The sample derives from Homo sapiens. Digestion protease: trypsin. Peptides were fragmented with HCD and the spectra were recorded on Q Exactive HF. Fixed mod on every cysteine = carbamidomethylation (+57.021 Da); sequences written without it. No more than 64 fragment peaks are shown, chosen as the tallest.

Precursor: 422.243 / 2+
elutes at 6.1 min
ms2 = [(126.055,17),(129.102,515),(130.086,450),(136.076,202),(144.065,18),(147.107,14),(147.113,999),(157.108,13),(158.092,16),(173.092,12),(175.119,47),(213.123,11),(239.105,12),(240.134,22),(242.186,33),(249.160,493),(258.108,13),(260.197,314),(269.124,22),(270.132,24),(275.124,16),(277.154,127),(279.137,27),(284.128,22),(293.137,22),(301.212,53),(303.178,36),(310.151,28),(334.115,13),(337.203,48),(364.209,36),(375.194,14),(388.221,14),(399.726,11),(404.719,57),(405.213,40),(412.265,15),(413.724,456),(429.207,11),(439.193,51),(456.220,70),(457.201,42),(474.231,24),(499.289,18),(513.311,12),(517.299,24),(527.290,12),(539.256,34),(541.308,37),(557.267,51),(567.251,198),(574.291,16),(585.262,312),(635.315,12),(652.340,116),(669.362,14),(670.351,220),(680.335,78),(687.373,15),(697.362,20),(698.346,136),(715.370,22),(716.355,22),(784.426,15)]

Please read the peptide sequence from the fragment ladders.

Charge 2+ and m/z 422.243 put the neutral mass of the precursor at 842.471 Da.

With water plus a proton (19.018) as the starting point, the y ladder from the C-terminus reads:
y1 175.119: +156.101 = R
y2 303.178: +128.059 = Q
y ion 574.291: +271.113 = tentatively D + R, order unknown
y ion 687.373: +113.082 = L/I
The gap from the last y ion to the whole peptide (MH+) is 156.11, which corresponds to R

b ladder (N-terminus first), start = proton (1.007):
b ion 412.265: +411.258 = residues not identified by this step
b ion 541.308: +129.043 = E
b ion 669.362: +128.054 = Q
MH+ minus water minus the last b ion: 156.11 = R

The complement of y 574.291 lies 142.07 from b 412.265: maybe A + A

Combined: RL<gap 142.07>EQR. These steps give only the mass of each gap. Each L may be isoleucine.

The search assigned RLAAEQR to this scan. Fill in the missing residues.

AA accounts for the 142.07 gap (calc. 142.074).
The peptide's calculated mass is 842.472 Da.

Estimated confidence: almost certain, 98%
Peak labels: y1 = 175.119 | y2 = 303.178 | y5 = 574.291 | y6 = 687.373 | b4 = 412.265 | b5 = 541.308 | b6 = 669.362 | y1-H2O = 157.108 | y1-NH3 = 158.092 | y5-NH3 = 557.267 | y5-NH3²⁺ = 279.137 | y6-NH3 = 670.351 | b6-NH3 = 652.340 | a5 = 513.311 | p-NH3²⁺ = 413.724